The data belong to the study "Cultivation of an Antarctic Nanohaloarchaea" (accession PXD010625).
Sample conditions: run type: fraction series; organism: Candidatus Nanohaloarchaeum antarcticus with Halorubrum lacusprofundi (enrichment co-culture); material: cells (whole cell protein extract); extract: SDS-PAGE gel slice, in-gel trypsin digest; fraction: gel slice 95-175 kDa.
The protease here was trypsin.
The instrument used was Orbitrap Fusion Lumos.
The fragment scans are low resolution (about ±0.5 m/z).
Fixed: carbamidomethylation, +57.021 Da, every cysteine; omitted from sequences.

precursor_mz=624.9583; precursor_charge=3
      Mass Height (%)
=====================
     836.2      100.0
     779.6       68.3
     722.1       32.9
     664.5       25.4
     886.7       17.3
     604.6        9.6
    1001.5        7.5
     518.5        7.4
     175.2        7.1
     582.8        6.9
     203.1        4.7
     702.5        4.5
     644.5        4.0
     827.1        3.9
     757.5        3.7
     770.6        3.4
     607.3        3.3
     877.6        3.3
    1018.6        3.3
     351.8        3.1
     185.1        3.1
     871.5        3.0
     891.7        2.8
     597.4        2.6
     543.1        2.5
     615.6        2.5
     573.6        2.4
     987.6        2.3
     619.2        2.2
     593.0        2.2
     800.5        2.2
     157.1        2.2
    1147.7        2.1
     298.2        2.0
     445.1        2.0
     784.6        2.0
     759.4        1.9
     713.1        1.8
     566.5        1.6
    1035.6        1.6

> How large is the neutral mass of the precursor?
1871.853 Da = 3 × (m/z − 1.00728).

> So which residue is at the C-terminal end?
R, that is, arginine.

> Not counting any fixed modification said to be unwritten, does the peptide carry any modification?
No, nothing to report.

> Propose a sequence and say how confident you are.
TTLDDYEFADELRER [99%]

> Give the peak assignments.
y_1-H2O at 157.1, b_2-H2O at 185.1, b_2 at 203.1, b_3-H2O at 298.2, y_5++ at 351.8, y_8++ at 518.5, y_4 at 573.6, y_9++ at 582.8, p-H2O+++ at 619.2, y_10++ at 664.5, y_5 at 702.5, y_11++ at 722.1, y_12++ at 779.6, y_6-NH3 at 800.5, y_13-H2O++ at 827.1, y_13++ at 836.2, y_7-NH3 at 871.5, y_14-H2O++ at 877.6, y_14++ at 886.7, y_8-NH3 at 1018.6, y_8 at 1035.6, y_9-NH3 at 1147.7

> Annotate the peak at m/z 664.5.
The annotation at m/z 664.5 is y_10++, which stands for the last 10 residues (YEFADELRER), charge 2+.

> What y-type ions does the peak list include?
y4, y5, y8, y9, y10, y11, y12, y13 and y14.

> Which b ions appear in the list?
b2.